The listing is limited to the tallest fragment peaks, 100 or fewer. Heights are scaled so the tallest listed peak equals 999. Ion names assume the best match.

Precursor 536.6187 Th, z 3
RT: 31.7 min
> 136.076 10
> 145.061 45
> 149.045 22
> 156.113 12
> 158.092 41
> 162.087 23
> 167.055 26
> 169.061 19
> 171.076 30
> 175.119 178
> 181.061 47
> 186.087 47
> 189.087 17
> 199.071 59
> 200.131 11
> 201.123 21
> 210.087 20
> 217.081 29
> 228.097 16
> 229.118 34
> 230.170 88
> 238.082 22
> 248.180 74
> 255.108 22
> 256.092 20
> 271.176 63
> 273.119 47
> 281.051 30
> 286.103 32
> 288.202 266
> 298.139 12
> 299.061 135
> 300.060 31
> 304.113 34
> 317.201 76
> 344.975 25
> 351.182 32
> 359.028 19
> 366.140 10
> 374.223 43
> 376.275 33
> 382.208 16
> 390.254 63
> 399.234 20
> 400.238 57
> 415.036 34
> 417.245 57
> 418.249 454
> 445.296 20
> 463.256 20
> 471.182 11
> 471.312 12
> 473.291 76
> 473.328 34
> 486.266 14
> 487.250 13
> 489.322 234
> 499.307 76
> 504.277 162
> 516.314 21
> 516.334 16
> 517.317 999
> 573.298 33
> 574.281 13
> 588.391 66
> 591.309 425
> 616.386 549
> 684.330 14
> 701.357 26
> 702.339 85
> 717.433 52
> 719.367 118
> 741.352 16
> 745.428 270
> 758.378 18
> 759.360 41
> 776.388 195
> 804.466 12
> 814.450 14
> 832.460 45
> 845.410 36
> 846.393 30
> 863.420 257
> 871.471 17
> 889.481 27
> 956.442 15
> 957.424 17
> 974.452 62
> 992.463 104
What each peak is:
mz,ion
517.317,b3
616.386,b4
418.249,b2
591.309,y5
745.428,b5
288.202,y2
863.420,y8
489.322,a3
776.388,y7
175.119,y1
504.277,y4
719.367,y6
992.463,y9
230.170,whole tag
702.339,y6-NH3
317.201,b1
499.307,b3-H2O
588.391,a4
271.176,y2-NH3
390.254,a2
974.452,y9-H2O
199.071,internal ES-H2O
417.245,y3
400.238,b2-H2O
717.433,a5
186.087,internal GQ
273.119,internal SGQ
145.061,internal SG
832.460,b6
759.360,y7-NH3
158.092,y1-NH3
845.410,y8-H2O
304.113,internal SSE
229.118,internal VE
573.298,y5-H2O
286.103,internal SSE-H2O
351.182,y6-H2O 2+
846.393,y8-NH3
217.081,internal ES
889.481,b7
701.357,y6-H2O
255.108,internal SGQ-H2O
201.123,internal TV
399.234,y3-H2O
758.378,y7-H2O
871.471,b7-H2O
189.087,internal ES-CO
814.450,b6-H2O
486.266,y4-H2O
487.250,y4-NH3
574.281,y5-NH3
804.466,a6
Peptide matches:
1. (tmt)-STVVESGQSSEIR 99%
PTMs: a TMT 6/10/11-plex tag on the N-terminus; Monoisotopic mass: 1606.8365 Da; Precursor mass error: -1.4 ppm; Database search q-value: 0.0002; From protein: Protein Obscurin (Obsc, A8DYP0); Position in protein: 611-623; Organism: Drosophila melanogaster; Order not shown by the fragments: none

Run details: Sample species: Drosophila melanogaster. Experimental condition: run type: fraction series; strain: w1118; material: thorax (skeletal muscle), male; mixed conditions: age 1 week and 8 weeks; fraction: 1. Protease for the digest: trypsin. The measurements used Orbitrap Fusion as the mass spectrometer and HCD for fragmentation.